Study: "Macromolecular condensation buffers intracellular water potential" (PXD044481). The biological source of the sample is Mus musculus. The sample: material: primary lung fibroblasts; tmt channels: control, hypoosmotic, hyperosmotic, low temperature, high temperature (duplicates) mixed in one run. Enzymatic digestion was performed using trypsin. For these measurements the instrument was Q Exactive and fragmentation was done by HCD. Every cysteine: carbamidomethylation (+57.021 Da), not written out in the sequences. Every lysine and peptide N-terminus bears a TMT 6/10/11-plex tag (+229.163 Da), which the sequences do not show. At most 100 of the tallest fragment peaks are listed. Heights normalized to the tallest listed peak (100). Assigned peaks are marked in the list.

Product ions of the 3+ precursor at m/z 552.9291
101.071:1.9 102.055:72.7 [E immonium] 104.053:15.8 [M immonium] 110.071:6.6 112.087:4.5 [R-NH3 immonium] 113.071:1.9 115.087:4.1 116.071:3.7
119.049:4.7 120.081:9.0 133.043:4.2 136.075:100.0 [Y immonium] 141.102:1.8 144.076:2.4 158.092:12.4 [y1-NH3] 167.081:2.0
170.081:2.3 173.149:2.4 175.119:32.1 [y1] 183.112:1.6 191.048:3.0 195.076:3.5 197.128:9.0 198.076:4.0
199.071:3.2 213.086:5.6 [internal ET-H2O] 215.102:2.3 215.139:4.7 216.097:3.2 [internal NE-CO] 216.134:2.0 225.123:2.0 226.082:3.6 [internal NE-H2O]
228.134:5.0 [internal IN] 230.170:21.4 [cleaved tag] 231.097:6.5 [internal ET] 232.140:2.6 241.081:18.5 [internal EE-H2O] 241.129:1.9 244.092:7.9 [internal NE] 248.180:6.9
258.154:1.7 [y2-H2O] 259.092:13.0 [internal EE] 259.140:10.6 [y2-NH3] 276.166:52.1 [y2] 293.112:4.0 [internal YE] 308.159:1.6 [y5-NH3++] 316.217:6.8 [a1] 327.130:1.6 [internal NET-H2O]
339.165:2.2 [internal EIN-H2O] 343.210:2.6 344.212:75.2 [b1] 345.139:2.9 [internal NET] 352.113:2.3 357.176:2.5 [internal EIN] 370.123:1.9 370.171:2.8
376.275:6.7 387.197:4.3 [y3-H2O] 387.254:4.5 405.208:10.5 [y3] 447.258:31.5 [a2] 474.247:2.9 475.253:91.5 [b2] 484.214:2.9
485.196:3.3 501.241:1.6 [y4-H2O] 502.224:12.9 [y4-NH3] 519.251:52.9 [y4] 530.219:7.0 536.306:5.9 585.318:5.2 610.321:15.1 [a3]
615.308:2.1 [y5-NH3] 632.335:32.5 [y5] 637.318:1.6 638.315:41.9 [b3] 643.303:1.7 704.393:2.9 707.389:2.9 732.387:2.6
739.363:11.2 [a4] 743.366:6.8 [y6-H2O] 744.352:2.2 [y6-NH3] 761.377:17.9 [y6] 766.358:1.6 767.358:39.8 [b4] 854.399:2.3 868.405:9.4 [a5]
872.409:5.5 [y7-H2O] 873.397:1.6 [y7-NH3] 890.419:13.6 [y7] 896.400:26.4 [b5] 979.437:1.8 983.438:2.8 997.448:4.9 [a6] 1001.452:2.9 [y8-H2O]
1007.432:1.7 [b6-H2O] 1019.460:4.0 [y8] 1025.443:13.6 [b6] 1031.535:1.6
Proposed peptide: NMYEEEINETR [0.99]
Modifications: only the fixed ones
Chemical formula: C66[13C]4H110N17[15N]O26S
Matched intensity: 85%
Bond coverage: 10 of 10
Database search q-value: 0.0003
Protein: Lamin-B1 (Lmnb1, P14733)
Residues: 211-221
Organism: Mus musculus
Neutral mass: 1655.765 Da